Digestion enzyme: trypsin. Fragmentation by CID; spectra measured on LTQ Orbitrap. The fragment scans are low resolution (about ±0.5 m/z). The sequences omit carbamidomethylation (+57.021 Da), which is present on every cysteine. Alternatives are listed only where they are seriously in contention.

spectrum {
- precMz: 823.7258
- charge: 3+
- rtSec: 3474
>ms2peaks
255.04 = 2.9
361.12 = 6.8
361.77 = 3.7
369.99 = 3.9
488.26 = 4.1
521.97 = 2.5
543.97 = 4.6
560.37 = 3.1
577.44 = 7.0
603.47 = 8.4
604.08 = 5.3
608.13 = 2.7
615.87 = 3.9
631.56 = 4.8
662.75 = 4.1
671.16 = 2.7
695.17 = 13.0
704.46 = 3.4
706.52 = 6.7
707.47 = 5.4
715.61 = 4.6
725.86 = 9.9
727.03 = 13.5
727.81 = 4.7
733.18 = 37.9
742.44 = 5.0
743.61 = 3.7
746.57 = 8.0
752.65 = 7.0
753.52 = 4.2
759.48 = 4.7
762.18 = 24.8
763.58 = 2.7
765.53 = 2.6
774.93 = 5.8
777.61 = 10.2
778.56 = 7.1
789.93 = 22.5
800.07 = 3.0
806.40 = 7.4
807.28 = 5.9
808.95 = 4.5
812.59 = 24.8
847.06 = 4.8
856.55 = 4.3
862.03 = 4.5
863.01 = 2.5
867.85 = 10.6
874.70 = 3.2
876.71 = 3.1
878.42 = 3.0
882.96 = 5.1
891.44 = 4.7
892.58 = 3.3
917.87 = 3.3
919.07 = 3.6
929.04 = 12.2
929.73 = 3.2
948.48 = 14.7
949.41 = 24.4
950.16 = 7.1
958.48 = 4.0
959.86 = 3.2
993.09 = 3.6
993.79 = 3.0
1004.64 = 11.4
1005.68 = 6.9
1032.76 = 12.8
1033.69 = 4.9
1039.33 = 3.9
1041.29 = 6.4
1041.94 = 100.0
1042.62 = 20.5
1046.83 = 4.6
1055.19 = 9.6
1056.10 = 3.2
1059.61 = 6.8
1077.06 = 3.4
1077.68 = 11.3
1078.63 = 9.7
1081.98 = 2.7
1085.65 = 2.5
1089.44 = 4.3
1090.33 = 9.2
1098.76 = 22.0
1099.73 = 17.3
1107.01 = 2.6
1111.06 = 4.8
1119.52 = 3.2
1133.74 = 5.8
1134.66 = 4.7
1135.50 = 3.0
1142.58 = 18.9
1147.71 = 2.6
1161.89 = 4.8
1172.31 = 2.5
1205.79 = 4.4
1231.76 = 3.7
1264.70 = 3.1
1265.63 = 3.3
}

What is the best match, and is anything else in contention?
WSNPEYDKMIKEGNAETDLTK - 99%

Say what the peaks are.
y5: 577.44
y11++: 603.47
y18+++: 695.17
y6: 706.52
y13++: 725.86
y19+++: 733.18
y7 or b6: 777.61
y9: 948.48
y18-H2O++: 1032.76
y18++: 1041.94
b18++: 1055.19
y10: 1077.68
y10 M+1: 1078.63
y19++: 1098.76
y11: 1205.79
b10: 1264.70

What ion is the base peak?
Peak m/z 1041.94 -> y18++: the last 18 residues (PEYDKMIKEGNAETDLTK), charge 2+.